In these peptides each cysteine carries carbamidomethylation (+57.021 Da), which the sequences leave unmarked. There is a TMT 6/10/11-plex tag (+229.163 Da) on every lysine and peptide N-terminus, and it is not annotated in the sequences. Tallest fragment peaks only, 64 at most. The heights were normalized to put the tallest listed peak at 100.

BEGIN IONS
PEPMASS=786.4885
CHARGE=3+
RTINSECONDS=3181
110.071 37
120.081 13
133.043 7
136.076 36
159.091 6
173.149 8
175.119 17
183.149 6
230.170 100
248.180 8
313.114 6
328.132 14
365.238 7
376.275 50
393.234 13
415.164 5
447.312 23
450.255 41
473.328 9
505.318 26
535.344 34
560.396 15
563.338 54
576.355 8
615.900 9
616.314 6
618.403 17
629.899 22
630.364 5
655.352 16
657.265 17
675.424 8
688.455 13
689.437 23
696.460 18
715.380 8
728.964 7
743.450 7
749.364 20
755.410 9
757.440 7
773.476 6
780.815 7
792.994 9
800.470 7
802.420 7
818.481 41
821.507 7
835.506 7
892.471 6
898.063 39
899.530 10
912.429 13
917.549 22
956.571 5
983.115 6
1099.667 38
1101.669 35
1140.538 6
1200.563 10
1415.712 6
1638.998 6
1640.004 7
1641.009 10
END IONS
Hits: {"YGIPIGAKPTNVQLAK": "firm, 99%"}
Modifications: only the fixed ones | Formula: C101[13C]12H188N23[15N]3O27 | Precursor mass error: -0.6 ppm | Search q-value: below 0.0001 | Taxon: Mus musculus | Neutral mass: 2356.444 Da | Order not fixed by the main ion series: P4-I5, G6-K8, P9-V12
Labelled peaks: 376.275: y1, 447.312: y2, 560.396: y3, 688.455: y4, 1099.667: y8, 792.994: y11++, 898.063: y13++, 983.115: y15++, 393.234: b1, 450.255: b2, 563.338: b3, 773.476: b5, 629.899: b8++, 835.506: b12++, 899.530: b13++, 365.238: a1, 535.344: a3, 780.815: parent-NH3+++, 696.460: internal PIGAK, 136.076: imm. Y, 230.170: cleaved tag

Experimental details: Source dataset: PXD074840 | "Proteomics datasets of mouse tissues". Derived from Mus musculus. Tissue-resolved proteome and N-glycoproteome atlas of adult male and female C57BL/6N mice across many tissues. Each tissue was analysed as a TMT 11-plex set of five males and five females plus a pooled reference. Recorded for this sample: strain: C57BL/6N; sex: male and female mixed in TMT set. The digestion used trypsin. Setup: Orbitrap Exploris 240, HCD.